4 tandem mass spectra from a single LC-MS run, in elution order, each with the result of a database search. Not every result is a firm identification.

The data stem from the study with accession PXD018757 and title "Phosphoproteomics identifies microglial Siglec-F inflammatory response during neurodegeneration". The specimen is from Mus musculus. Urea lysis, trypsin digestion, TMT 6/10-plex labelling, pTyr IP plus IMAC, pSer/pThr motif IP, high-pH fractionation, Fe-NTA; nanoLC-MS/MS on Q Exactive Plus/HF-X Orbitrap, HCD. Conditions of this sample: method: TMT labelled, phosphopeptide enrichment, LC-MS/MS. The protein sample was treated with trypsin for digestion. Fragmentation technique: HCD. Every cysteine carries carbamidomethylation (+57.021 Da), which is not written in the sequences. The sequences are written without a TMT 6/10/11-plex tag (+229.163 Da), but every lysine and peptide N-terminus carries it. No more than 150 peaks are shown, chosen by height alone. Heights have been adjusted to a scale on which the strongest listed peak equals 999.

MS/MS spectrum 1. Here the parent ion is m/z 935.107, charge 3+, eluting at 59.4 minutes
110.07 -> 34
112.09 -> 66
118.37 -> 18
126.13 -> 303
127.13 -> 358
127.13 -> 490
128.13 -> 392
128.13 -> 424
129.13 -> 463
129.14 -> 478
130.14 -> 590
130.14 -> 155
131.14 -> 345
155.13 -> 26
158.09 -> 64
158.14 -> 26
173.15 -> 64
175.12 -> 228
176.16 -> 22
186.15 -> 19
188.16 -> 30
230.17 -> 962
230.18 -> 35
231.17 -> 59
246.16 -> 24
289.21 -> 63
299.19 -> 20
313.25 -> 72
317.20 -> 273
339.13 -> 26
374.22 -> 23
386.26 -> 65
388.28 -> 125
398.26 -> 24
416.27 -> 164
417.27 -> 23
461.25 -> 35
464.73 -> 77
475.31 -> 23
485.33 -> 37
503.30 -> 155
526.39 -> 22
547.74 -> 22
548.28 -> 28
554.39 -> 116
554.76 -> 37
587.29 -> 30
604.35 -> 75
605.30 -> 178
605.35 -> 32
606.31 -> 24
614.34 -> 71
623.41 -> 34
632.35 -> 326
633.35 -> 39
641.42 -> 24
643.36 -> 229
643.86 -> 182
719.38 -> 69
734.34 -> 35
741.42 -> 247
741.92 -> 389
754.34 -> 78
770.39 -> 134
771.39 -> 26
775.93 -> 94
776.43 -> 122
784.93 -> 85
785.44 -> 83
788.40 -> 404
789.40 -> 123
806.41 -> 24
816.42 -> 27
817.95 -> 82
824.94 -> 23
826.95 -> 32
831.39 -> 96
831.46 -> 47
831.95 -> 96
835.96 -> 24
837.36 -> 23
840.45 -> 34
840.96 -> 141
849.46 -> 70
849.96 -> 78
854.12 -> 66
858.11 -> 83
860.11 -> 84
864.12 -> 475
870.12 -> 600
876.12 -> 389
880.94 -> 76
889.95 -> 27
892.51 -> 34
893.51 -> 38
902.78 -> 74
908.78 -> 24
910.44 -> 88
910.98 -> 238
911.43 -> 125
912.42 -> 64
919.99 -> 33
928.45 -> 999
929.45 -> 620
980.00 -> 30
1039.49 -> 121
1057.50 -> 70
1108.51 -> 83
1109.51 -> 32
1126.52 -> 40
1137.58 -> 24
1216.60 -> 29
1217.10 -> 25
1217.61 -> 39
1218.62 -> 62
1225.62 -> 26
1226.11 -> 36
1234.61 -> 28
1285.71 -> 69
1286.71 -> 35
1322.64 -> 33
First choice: SVSESS[Phospho]PGDS[Phospho]PVKPPEGSSGAAR - secure
Modifications: phosphorylation on S6 and phosphorylation on S10
Cleavages seen: 16 of 22
Source protein: Caskin-1 (Caskin1, Q6P9K8)
Location: 423-445
Precursor neutral mass: 2802.299 Da
Order not fixed by the main ion series: S6-S10, P11-V12, G20-A21
Explained peaks: 175.12 -> y(1); 246.16 -> y(2); 374.22 -> y(4); 461.25 -> y(5); 548.28 -> y(6); 605.30 -> y(7); 734.34 -> y(8); 831.39 -> y(9); 928.45 -> y(10); 464.73 -> y(10) 2+; 1285.71 -> y(11); 643.36 -> y(11) 2+; 741.42 -> y(13) 2+; 317.20 -> b(1); 416.27 -> b(2); 503.30 -> b(3); 632.35 -> b(4); 719.38 -> b(5); 158.09 -> y(1)-NH3; 587.29 -> y(7)-H2O; 910.44 -> y(10)-H2O; 911.43 -> y(10)-NH3; 775.93 -> y(14)-H3PO4 2+; 398.26 -> b(2)-H2O; 614.34 -> b(4)-H2O; 788.40 -> b(6)-H3PO4; 1057.50 -> b(9)-H3PO4; 289.21 -> a(1); 388.28 -> a(2); 475.31 -> a(3); 604.35 -> a(4); 554.39 -> int. PVK; 112.09 -> R-NH3 immonium; 230.17 -> whole tag; 126.13 -> reporter; 127.13 -> reporter; 127.13 -> reporter; 128.13 -> reporter; 128.13 -> reporter; 129.13 -> reporter; 129.14 -> reporter; 130.14 -> reporter; 130.14 -> reporter; 131.14 -> reporter; 231.17 -> whole tag 13C; 417.27 -> b(2) 13C; 605.35 -> a(4) 13C; 606.31 -> y(7) 13C; 633.35 -> b(4) 13C; 643.86 -> y(11) 2+ 13C; 741.92 -> y(13) 2+ 13C; 776.43 -> y(14)-H3PO4 2+ 13C; 789.40 -> b(6)-H3PO4 13C; 929.45 -> y(10) 13C; 1286.71 -> y(11) 13C

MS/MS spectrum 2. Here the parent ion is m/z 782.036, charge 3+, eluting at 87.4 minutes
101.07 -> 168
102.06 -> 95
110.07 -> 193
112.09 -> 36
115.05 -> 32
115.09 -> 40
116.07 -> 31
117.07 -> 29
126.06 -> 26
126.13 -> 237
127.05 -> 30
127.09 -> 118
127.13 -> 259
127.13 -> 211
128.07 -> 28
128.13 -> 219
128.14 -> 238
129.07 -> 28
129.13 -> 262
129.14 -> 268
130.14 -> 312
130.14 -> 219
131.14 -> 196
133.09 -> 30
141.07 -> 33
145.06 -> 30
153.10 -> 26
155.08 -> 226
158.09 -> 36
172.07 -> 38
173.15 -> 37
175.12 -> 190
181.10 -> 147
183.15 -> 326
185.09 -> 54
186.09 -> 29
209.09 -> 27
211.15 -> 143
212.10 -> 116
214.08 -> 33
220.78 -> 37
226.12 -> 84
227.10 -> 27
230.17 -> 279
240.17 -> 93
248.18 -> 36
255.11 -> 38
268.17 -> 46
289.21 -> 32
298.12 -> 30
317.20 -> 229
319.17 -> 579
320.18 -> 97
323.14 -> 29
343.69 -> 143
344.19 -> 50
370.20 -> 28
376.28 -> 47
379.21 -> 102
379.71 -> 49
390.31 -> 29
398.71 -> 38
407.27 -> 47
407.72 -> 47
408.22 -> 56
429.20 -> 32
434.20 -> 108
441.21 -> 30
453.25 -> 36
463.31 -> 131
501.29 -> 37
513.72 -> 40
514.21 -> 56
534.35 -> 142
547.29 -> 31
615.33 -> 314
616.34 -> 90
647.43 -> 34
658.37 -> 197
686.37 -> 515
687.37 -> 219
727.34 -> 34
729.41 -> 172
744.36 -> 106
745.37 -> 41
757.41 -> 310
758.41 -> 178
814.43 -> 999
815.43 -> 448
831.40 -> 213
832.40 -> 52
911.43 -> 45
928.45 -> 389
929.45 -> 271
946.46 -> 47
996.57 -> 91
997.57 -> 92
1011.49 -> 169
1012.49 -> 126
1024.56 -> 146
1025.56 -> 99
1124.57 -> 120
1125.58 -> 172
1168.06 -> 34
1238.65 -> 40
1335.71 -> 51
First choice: SPSGGAAGPLLT[Phospho]PSQS[Phospho]LDGSR - favoured; alternatively SPSGGAAGPLLT[Phospho]PS[Phospho]QSLDGSR - outside chance
The site of the modification is ambiguous.
Source protein: BTB/POZ domain-containing protein KCTD12 (Kctd12, Q6WVG3)
Location: 187-207
Precursor neutral mass: 2343.086 Da
Explained peaks under the best match: 175.12 -> y(1); 319.17 -> y(3); 434.20 -> y(4); 547.29 -> y(5); 513.72 -> y(9) 2+; 317.20 -> b(1); 501.29 -> b(3); 615.33 -> b(5); 686.37 -> b(6); 757.41 -> b(7); 814.43 -> b(8); 1024.56 -> b(10); 158.09 -> y(1)-NH3; 209.09 -> y(4)-NH3 2+; 744.36 -> y(7)-H3PO4; 831.40 -> y(8)-H3PO4; 928.45 -> y(9)-H3PO4; 289.21 -> a(1); 658.37 -> a(6); 729.41 -> a(7); 996.57 -> a(10); 115.05 -> int. GG; 117.07 -> int. SG-CO; 127.05 -> int. SG-H2O; 127.09 -> int. GP-CO; 129.07 -> int. GA; 145.06 -> int. SG; 155.08 -> int. GP; 183.15 -> int. PL-CO; 185.09 -> int. PS; 186.09 -> int. GGA; 211.15 -> int. PL; 226.12 -> int. AGP; 268.17 -> int. GPL; 441.21 -> int. PSGGAA; 101.07 -> Q immonium; 112.09 -> R-NH3 immonium; 230.17 -> whole tag; 126.13 -> reporter; 127.13 -> reporter; 127.13 -> reporter; 128.13 -> reporter; 128.14 -> reporter; 129.13 -> reporter; 129.14 -> reporter; 130.14 -> reporter; 130.14 -> reporter; 131.14 -> reporter; 320.18 -> y(3) 13C; 687.37 -> b(6) 13C; 745.37 -> y(7)-H3PO4 13C; 758.41 -> b(7) 13C; 815.43 -> b(8) 13C; 832.40 -> y(8)-H3PO4 13C; 929.45 -> y(9)-H3PO4 13C; 997.57 -> a(10) 13C; 1025.56 -> b(10) 13C

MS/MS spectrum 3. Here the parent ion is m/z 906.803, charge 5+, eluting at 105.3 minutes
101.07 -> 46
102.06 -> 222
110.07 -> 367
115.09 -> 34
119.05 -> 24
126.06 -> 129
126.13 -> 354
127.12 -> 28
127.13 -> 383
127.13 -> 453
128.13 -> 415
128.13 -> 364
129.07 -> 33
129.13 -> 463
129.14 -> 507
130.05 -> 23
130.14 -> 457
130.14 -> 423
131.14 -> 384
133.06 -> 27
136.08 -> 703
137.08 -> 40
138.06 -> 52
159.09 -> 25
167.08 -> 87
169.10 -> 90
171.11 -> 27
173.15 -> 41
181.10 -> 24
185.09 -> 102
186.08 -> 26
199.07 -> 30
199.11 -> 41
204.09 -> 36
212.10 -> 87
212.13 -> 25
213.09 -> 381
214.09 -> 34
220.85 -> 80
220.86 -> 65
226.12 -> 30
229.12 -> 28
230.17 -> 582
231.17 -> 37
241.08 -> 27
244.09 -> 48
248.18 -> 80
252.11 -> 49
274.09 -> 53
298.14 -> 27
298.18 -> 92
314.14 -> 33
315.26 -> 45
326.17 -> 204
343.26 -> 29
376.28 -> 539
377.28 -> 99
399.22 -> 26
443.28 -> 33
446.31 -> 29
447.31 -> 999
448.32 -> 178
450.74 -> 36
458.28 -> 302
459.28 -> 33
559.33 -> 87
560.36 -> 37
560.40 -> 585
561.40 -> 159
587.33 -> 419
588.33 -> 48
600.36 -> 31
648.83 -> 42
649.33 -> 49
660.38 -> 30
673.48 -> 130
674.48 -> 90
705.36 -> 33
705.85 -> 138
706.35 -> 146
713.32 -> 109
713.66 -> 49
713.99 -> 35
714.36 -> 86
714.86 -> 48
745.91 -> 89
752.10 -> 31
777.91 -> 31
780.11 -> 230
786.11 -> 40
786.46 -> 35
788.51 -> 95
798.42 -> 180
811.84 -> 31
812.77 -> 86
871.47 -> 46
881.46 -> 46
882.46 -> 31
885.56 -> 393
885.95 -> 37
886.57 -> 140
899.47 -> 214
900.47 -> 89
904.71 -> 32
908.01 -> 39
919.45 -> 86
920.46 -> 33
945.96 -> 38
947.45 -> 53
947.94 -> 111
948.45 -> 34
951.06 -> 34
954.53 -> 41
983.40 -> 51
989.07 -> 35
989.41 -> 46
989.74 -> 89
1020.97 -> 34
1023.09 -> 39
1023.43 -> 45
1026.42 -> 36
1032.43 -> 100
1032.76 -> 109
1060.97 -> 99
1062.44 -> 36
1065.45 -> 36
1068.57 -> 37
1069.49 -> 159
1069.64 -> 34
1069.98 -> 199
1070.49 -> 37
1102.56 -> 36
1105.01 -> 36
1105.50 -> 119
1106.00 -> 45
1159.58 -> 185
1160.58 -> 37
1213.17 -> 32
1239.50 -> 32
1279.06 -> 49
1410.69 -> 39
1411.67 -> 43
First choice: IDEPNTPYHNM[Oxidation]IGDDEDAYSDS[Phospho]EGNEVMT[Phospho]PDILAK - outside chance; alternatively IDEPNTPYHNM[Oxidation]IGDDEDAYS[Phospho]DSEGNEVMT[Phospho]PDILAK - outside chance; alternatively IDEPNTPYHNM[Oxidation]IGDDEDAY[Phospho]SDSEGNEVMT[Phospho]PDILAK - outside chance; alternatively IDEPNTPYHNMIGDDEDAY[Phospho]S[Phospho]DSEGNEVM[Oxidation]TPDILAK - outside chance
The site of the modification is ambiguous.
Precursor neutral mass: 4528.979 Da
Explained peaks under the best match: 376.28 -> y(1); 447.31 -> y(2); 560.40 -> y(3); 673.48 -> y(4); 788.51 -> y(5); 885.56 -> y(6); 443.28 -> y(6) 2+; 343.26 -> b(1); 458.28 -> b(2); 587.33 -> b(3); 798.42 -> b(5); 899.47 -> b(6); 1159.58 -> b(8); 648.83 -> b(9) 2+; 1410.69 -> b(10); 705.85 -> b(10) 2+; 881.46 -> b(6)-H2O; 315.26 -> a(1); 559.33 -> a(3); 871.47 -> a(6); 171.11 -> int. IG; 181.10 -> int. TP-H2O; 185.09 -> int. PD-CO; 199.11 -> int. TP; 212.10 -> int. PN; 213.09 -> int. PD; 229.12 -> int. EV; 244.09 -> int. NE; 252.11 -> int. HN; 326.17 -> int. PDI; 102.06 -> E immonium; 110.07 -> H immonium; 136.08 -> Y immonium; 230.17 -> whole tag; 126.13 -> reporter; 127.12 -> reporter; 127.13 -> reporter; 127.13 -> reporter; 128.13 -> reporter; 128.13 -> reporter; 129.13 -> reporter; 129.14 -> reporter; 130.14 -> reporter; 130.14 -> reporter; 131.14 -> reporter; 137.08 -> Y immonium 13C; 214.09 -> int. PD 13C; 231.17 -> whole tag 13C; 377.28 -> y(1) 13C; 448.32 -> y(2) 13C; 459.28 -> b(2) 13C; 561.40 -> y(3) 13C; 588.33 -> b(3) 13C; 649.33 -> b(9) 2+ 13C; 674.48 -> y(4) 13C; 706.35 -> b(10) 2+ 13C; 882.46 -> b(6)-H2O 13C; 886.57 -> y(6) 13C; 900.47 -> b(6) 13C; 1160.58 -> b(8) 13C

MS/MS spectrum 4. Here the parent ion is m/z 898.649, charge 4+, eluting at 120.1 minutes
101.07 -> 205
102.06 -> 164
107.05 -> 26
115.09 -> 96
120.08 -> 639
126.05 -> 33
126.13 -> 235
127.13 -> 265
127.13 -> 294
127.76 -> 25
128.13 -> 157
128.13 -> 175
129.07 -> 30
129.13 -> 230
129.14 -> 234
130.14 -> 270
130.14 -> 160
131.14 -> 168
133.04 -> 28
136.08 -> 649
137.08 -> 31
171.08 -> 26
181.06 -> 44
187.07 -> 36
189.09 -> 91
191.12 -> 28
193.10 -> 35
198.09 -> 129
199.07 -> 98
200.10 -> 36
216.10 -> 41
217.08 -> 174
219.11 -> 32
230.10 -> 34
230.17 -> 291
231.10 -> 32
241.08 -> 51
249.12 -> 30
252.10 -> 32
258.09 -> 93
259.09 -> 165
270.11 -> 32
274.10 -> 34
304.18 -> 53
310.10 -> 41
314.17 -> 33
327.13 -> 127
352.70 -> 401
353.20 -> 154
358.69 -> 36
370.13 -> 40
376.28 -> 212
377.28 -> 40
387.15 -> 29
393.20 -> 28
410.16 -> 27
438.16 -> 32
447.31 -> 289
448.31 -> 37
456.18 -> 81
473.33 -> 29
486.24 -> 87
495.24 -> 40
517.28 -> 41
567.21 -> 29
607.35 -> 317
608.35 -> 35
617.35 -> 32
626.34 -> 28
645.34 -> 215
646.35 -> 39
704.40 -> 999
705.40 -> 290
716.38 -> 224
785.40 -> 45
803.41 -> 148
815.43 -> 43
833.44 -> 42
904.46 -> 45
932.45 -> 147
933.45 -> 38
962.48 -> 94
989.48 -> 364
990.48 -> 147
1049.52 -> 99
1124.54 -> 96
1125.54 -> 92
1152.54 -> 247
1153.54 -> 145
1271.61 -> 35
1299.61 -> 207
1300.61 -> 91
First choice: EGTQASEGYFSQS[Phospho]QEEEFAQSEEPCAK - uncertain; alternatively EGTQASEGYFS[Phospho]QSQEEEFAQSEEPCAK - outside chance
The site of the modification is ambiguous.
Source protein: Drebrin (Dbn1, Q9QXS6)
Location: 646-672
Precursor neutral mass: 3590.567 Da
Explained peaks under the best match: 376.28 -> y(1); 447.31 -> y(2); 607.35 -> y(3); 304.18 -> y(3) 2+; 704.40 -> y(4); 352.70 -> y(4) 2+; 833.44 -> y(5); 962.48 -> y(6); 1049.52 -> y(7); 517.28 -> b(3); 645.34 -> b(4); 716.38 -> b(5); 803.41 -> b(6); 932.45 -> b(7); 989.48 -> b(8); 1152.54 -> b(9); 1299.61 -> b(10); 815.43 -> y(5)-H2O; 785.40 -> b(6)-H2O; 617.35 -> a(4); 904.46 -> a(7); 1124.54 -> a(9); 1271.61 -> a(10); 187.07 -> int. EG; 189.09 -> int. SE-CO; 191.12 -> int. FA-CO; 198.09 -> int. SQ-H2O; 199.07 -> int. SE-H2O; 200.10 -> int. QA; 216.10 -> int. SQ; 217.08 -> int. SE; 219.11 -> int. FA; 230.10 -> int. PC-CO; 231.10 -> int. EE-CO; 241.08 -> int. EE-H2O; 258.09 -> int. PC; 259.09 -> int. EE; 274.10 -> int. SEG; 387.15 -> int. QEE; 101.07 -> Q immonium; 102.06 -> E immonium; 120.08 -> F immonium; 133.04 -> C(cam) immonium; 136.08 -> Y immonium; 230.17 -> whole tag; 126.13 -> reporter; 127.13 -> reporter; 127.13 -> reporter; 128.13 -> reporter; 128.13 -> reporter; 129.13 -> reporter; 129.14 -> reporter; 130.14 -> reporter; 130.14 -> reporter; 131.14 -> reporter; 137.08 -> Y immonium 13C; 353.20 -> y(4) 2+ 13C; 377.28 -> y(1) 13C; 448.31 -> y(2) 13C; 608.35 -> y(3) 13C; 646.35 -> b(4) 13C; 705.40 -> y(4) 13C; 933.45 -> b(7) 13C; 990.48 -> b(8) 13C; 1125.54 -> a(9) 13C; 1153.54 -> b(9) 13C; 1300.61 -> b(10) 13C